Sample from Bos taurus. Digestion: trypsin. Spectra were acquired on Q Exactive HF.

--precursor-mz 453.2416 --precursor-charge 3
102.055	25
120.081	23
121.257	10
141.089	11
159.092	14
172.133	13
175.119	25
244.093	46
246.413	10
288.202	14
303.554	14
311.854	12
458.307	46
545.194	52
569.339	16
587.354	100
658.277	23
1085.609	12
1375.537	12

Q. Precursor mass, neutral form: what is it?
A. By the relation M = (m/z − 1.00728) × 3, M is 1356.703 Da.

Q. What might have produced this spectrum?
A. DQWDIIEGLIR (confident)

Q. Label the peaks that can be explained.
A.
587.354	y5
545.194	b4
244.093	b2
458.307	y4
175.119	y1
102.055	Imm-E
658.277	b5
569.339	y5-H2O
159.092	Imm-W
288.202	y2